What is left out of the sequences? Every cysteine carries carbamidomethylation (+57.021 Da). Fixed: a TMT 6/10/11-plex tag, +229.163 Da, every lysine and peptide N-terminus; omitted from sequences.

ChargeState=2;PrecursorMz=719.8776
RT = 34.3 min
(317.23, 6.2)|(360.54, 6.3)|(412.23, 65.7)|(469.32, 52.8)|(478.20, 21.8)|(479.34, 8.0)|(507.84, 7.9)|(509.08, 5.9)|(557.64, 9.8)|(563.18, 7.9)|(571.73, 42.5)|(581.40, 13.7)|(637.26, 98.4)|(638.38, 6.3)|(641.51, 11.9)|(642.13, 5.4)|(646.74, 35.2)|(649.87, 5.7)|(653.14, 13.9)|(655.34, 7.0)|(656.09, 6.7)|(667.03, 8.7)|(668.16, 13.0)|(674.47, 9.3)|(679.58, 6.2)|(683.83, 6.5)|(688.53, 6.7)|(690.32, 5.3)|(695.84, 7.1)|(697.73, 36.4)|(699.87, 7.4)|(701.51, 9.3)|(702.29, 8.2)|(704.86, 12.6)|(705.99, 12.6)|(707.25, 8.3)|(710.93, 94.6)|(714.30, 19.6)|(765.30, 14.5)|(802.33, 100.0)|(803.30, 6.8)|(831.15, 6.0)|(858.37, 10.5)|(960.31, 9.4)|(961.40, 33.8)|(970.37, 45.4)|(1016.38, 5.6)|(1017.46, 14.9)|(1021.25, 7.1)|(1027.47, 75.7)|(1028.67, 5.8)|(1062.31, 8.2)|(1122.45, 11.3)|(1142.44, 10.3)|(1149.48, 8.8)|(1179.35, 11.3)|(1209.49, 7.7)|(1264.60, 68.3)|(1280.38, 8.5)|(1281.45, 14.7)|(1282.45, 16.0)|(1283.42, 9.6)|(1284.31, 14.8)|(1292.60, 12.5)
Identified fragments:
412.23: y4
469.32: y5
637.26: y7
638.38: y7 iso1
674.47: b4
710.93: p-H2O^2
765.30: y8
802.33: b5
803.30: b5 iso1
970.37: b7
1027.47: b8
1028.67: b8 iso1
1292.60: b11
Ranked matches:
1. QTSQQPAGPPAQ, low, 50%
2. other, low, 50%
Neutral mass: 1437.741 Da

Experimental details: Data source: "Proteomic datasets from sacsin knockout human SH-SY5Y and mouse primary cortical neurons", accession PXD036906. Source species: Mus musculus. Protease: trypsin. Peptides were fragmented with CID. The fragment scans are low resolution (about ±0.5 m/z).